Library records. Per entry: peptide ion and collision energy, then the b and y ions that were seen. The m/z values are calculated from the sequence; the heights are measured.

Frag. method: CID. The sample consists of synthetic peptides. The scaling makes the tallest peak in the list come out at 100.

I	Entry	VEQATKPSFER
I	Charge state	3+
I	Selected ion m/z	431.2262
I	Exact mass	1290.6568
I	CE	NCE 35
152.584; 1 <y2^2>
175.119; 1 <y1>
226.119; 1 <y3^2>
229.118; 17 <b2>
269.635; 1 <y4^2>
304.162; 1 <y2>
318.161; 11 <y5^2>
329.182; 4 <b6^2>
357.177; 4 <b3>
377.708; 1 <b7^2>
382.208; 2 <y6^2>
451.230; 1 <y3>
468.251; 16 <y8^2>
529.262; 2 <b5>
532.280; 100 <y9^2>
538.262; 1 <y4>
559.280; 1 <b10^2>
596.801; 9 <y10^2>
635.315; 9 <y5>
657.357; 2 <b6>
763.410; 1 <y6>
864.457; 1 <y7>
935.495; 1 <y8>
988.510; 1 <b9>

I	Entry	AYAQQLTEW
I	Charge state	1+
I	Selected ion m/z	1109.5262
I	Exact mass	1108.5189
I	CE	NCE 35
334.140; 1 <y2>
434.203; 2 <b4>
435.187; 1 <y3>
548.271; 1 <y4>
562.262; 7 <b5>
675.346; 25 <b6>
676.330; 7 <y5>
776.394; 21 <b7>
804.389; 7 <y6>
875.426; 6 <y7>
905.436; 100 <b8>
1038.489; 1 <y8>

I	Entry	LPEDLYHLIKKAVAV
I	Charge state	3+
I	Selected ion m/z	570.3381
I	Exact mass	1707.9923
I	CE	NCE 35
189.123; 1 <y2>
211.144; 2 <b2>
244.166; 1 <y5^2>
288.192; 1 <y3>
308.213; 1 <y6^2>
340.187; 1 <b3>
359.229; 1 <y4>
364.755; 1 <y7^2>
421.297; 4 <y8^2>
455.214; 4 <b4>
487.324; 2 <y5>
489.827; 4 <y9^2>
491.256; 5 <b8^2>
547.798; 2 <b9^2>
611.845; 2 <b10^2>
615.419; 5 <y6>
627.900; 6 <y11^2>
685.414; 12 <y12^2>
711.411; 2 <b12^2>
728.503; 7 <y7>
731.361; 2 <b6>
749.935; 65 <y13^2>
760.945; 9 <b13^2>
796.464; 3 <b14^2>
798.461; 100 <y14^2>
841.587; 3 <y8>
868.420; 3 <b7>
978.646; 1 <y9>
981.504; 1 <b8>
1094.588; 1 <b9>
1141.709; 1 <y10>
1222.683; 1 <b10>
1254.793; 1 <y11>
1350.778; 1 <b11>
1369.820; 1 <y12>

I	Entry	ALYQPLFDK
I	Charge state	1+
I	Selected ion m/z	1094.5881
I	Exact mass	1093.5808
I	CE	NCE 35
348.192; 1 <b3>
409.208; 9 <y3>
476.250; 3 <b4>
522.292; 3 <y4>
573.303; 2 <b5>
619.345; 100 <y5>
686.387; 6 <b6>
747.404; 4 <y6>
833.456; 12 <b7>
910.467; 17 <y7>
948.483; 9 <b8>
1023.551; 2 <y8>

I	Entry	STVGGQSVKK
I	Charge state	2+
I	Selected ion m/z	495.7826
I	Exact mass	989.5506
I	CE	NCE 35
147.113; 3 <y1>
189.087; 9 <b2>
275.208; 6 <y2>
288.155; 1 <b3>
295.187; 1 <y5^2>
323.698; 1 <y6^2>
345.177; 3 <b4>
352.208; 7 <y7^2>
374.276; 2 <y3>
401.743; 100 <y8^2>
402.198; 100 <b5>
452.267; 10 <y9^2>
461.308; 8 <y4>
530.257; 1 <b6>
589.367; 3 <y5>
617.289; 3 <b7>
646.388; 15 <y6>
703.410; 82 <y7>
716.357; 3 <b8>
802.478; 28 <y8>
844.452; 5 <b9>
903.526; 1 <y9>

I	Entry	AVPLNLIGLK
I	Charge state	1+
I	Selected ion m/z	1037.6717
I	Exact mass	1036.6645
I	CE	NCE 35
317.218; 2 <y3>
381.250; 2 <b4>
430.302; 9 <y4>
495.293; 1 <b5>
543.386; 5 <y5>
608.377; 14 <b6>
657.429; 9 <y6>
721.461; 14 <b7>
770.513; 1 <y7>
778.482; 6 <b8>
867.566; 100 <y8>
891.566; 12 <b9>
966.635; 1 <y9>

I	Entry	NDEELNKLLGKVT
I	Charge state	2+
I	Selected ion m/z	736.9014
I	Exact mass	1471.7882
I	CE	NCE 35
219.134; 1 <y2>
230.077; 3 <b2>
347.229; 2 <y3>
359.120; 6 <b3>
404.250; 10 <y4>
422.196; 1 <b7^2>
478.738; 1 <b8^2>
488.162; 8 <b4>
493.324; 1 <y9^2>
517.334; 5 <y5>
535.280; 1 <b9^2>
557.845; 2 <y10^2>
601.246; 5 <b5>
622.366; 15 <y11^2>
627.838; 8 <b11^2>
630.419; 4 <y6>
677.372; 100 <b12^2>
679.880; 4 <y12^2>
715.289; 4 <b6>
758.513; 4 <y7>
843.384; 4 <b7>
872.556; 8 <y8>
956.468; 14 <b8>
985.640; 7 <y9>
1069.552; 35 <b9>
1114.683; 4 <y10>
1126.574; 13 <b10>
1243.726; 2 <y11>
1254.669; 6 <b11>
1353.737; 1 <b12>
1358.753; 1 <y12>